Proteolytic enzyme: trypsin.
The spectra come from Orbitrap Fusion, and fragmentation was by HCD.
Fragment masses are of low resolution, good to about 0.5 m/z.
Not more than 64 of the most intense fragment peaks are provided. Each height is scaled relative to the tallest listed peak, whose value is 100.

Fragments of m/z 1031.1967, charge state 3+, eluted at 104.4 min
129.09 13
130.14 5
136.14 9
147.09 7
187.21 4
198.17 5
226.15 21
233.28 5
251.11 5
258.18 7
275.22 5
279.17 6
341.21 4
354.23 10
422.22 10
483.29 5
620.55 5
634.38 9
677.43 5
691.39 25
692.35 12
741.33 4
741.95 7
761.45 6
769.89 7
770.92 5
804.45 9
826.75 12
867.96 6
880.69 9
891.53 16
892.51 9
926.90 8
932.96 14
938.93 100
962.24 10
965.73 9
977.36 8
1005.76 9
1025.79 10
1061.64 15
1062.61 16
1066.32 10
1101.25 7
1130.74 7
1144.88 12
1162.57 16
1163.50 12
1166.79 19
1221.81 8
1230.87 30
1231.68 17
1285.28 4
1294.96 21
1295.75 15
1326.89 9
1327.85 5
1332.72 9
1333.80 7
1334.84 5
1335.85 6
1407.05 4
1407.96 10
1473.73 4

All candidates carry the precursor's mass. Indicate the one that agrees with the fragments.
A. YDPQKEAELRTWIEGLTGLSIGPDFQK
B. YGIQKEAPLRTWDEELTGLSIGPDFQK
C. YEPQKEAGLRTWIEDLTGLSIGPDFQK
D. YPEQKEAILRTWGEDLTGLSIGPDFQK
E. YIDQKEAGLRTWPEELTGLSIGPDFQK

Select A (YDPQKEAELRTWIEGLTGLSIGPDFQK). Matched ions (b and y): 23 for A, 14 for B, 14 for C, 14 for D and 15 for E.

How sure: near certain, 99%
Labelled peaks: 147.09 = y1 | 275.22 = y2 | 422.22 = y3 | 634.38 = y5 | 691.39 = y6 | 804.45 = y7 | 891.53 = y8 | 1061.64 = y10 | 1162.57 = y11 | 1332.72 = y13 | 1066.32 = y19++ | 1130.74 = y20++ | 1230.87 = y22++ | 1294.96 = y23++ | 938.93 = y25+++ | 279.17 = b2 | 761.45 = b6 | 880.69 = b14++ | 965.73 = b16++ | 1101.25 = b19++ | 1144.88 = b20++ | 1335.85 = b24++ | 258.18 = y2-NH3 | 1221.81 = y22-H2O++ | 1326.89 = b24-H2O++ | 251.11 = a2 | 129.09 = y1-H2O or y2-H2O++ | 136.14 = imm. Y | 692.35 = y6 isotope | 892.51 = y8 isotope | 1163.50 = y11 isotope | 1333.80 = y13 isotope